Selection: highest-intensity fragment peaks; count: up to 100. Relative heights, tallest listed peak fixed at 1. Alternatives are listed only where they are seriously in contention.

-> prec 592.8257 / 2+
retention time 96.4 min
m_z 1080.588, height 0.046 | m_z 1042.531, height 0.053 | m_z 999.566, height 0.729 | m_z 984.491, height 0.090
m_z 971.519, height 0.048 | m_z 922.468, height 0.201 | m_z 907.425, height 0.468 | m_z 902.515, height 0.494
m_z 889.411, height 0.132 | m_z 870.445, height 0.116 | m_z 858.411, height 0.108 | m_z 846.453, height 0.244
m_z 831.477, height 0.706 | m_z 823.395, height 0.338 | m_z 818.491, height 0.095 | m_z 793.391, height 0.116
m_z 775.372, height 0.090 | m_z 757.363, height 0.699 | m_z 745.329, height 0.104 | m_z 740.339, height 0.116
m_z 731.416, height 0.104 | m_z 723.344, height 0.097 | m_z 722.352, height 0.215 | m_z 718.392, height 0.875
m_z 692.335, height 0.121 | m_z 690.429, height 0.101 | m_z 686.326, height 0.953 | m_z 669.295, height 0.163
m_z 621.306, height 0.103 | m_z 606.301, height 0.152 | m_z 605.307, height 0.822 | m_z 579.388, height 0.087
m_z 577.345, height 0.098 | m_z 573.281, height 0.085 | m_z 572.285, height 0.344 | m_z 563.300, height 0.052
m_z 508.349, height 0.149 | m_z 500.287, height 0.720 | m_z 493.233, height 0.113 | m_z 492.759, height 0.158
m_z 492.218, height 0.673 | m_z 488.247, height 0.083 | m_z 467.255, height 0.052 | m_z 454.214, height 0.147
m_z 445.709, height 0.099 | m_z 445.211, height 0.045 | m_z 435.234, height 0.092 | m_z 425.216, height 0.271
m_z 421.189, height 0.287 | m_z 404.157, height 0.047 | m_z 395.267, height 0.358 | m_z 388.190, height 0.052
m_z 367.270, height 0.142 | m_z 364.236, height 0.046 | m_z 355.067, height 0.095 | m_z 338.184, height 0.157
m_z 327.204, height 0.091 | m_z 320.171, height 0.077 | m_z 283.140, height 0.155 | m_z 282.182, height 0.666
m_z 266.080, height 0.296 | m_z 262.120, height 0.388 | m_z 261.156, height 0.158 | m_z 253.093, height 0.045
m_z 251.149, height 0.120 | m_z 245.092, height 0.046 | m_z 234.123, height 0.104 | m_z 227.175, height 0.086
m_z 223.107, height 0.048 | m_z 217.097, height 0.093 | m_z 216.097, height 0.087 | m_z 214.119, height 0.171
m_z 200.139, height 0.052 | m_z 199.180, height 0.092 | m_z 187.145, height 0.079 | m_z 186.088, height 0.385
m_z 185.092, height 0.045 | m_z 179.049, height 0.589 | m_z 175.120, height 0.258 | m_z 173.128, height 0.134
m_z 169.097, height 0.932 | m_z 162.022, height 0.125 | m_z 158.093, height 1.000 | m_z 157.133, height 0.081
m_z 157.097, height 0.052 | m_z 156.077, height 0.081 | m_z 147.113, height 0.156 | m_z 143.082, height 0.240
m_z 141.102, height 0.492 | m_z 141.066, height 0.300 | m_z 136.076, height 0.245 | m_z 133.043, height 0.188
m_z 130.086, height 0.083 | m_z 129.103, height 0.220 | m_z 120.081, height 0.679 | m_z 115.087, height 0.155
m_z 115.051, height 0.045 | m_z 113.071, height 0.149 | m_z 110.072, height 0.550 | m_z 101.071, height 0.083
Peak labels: 147.113 y1, 261.156 y2, 421.189 y3, 605.307 y5, 718.392 y6, 831.477 y7, 902.515 y8, 999.566 y9, 500.287 y9^2+, 186.088 b2, 283.140 b3, 129.103 y1-H2O, 130.086 y1-NH3, 404.157 y3-NH3, 158.093 a2, 282.182 PAL internal, 395.267 PALL internal, 508.349 PALLI internal, 579.388 PALLIA internal, 133.043 immonium C(cam)
Interpretation: NAPALLIAC[+57.0215]NK
Certainty: 99%
Mods: carbamidomethylation on C9
Calculated monoisotopic mass: 1183.6383 Da
Precursor error: -1.2 ppm
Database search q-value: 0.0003
Residues the ladder does not order: N1-A2, I7-A8
Likely co-fragmented peptide: FNVTTVDMTR (2+, m/z 592.29): 175.120 y1, 262.120 b2, 621.306 y5, 722.352 y6, 823.395 y7, 922.468 y8

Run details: Sample details: organism: Gallus gallus; fraction: high-pH fraction 7. Protein cleavage by trypsin. MS2 spectra: HCD, acquired on Q Exactive.